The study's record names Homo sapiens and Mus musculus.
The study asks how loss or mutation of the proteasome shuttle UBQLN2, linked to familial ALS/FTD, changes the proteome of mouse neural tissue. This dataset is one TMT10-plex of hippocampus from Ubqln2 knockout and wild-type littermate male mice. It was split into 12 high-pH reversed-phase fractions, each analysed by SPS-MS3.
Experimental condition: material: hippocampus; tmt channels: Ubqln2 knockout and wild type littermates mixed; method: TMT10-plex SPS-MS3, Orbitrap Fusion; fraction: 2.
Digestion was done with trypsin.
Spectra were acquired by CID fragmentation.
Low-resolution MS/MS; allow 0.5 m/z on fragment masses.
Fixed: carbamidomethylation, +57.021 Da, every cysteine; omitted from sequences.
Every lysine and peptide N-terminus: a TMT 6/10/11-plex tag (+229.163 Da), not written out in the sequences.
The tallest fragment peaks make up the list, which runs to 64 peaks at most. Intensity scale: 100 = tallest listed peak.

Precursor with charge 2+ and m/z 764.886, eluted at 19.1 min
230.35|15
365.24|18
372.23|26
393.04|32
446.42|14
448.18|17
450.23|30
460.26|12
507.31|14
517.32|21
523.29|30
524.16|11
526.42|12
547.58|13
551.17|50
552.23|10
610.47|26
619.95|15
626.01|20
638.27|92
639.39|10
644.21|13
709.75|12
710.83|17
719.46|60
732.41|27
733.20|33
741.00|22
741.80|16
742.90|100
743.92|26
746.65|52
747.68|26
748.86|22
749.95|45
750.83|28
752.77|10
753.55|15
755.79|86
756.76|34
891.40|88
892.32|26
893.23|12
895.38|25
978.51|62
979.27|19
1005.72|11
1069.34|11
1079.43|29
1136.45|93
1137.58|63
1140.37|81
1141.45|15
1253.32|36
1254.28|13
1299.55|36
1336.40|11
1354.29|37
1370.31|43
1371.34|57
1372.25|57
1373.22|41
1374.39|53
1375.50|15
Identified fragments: 460.26 (y4) | 891.40 (y8) | 446.42 (y8^2) | 978.51 (y9) | 1079.43 (y10) | 1136.45 (y11) | 393.04 (b1) | 450.23 (b2) | 551.17 (b3) | 638.27 (b4) | 895.38 (b6) | 1069.34 (b8) | 1140.37 (b9) | 1253.32 (b10) | 1336.40 (b11-H2O) | 365.24 (a1) | 523.29 (a3) | 755.79 (precursor-H2O^2) | 552.23 (b3 M+1) | 639.39 (b4 M+1) | 892.32 (y8 M+1) | 1137.58 (y11 M+1) | 1141.45 (b9 M+1) | 1254.28 (b10 M+1)
Call: YGTSPCSSAITR
Chance of being right: 99%
Modified residues: only the fixed ones | Elemental formula: C61[13C]4H106N17[15N]O22S | Calculated monoisotopic mass: 1527.7554 Da | Intensity explained: 46% | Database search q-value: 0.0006 | Source protein: Segment polarity protein dishevelled homolog DVL-1 (Dvl1, P51141) | Location: 377-388 | Observed mass: 1527.757 Da